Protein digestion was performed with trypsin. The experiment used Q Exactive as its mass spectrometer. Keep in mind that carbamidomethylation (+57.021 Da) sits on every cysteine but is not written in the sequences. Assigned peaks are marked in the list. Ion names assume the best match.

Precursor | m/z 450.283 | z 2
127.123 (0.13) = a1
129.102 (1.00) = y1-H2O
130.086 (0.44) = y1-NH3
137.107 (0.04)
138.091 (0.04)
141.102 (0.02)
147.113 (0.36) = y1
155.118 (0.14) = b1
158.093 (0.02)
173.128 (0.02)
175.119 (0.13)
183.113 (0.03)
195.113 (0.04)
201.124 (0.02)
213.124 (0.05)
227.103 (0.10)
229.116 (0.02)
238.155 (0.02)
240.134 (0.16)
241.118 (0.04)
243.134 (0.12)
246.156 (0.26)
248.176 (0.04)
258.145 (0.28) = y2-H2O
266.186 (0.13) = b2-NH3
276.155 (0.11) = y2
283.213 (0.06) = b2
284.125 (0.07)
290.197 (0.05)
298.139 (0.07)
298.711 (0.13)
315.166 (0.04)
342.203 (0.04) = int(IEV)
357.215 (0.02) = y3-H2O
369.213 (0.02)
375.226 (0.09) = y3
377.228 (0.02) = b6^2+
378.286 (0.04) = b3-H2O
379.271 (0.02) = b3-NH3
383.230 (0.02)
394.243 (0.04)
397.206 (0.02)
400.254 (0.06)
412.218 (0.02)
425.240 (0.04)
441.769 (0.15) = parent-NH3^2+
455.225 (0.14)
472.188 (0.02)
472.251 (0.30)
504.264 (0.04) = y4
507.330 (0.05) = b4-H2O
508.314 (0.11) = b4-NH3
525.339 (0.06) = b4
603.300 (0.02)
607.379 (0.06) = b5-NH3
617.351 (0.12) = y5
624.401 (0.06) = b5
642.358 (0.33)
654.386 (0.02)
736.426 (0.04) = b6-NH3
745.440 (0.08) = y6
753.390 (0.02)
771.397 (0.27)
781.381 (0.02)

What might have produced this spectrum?
(+26)-KKIEVEK
Probability: 0.90

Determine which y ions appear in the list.
y1, y2, y3, y4, y5 and y6.

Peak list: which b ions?
b1, b2, b4, b5 and b6.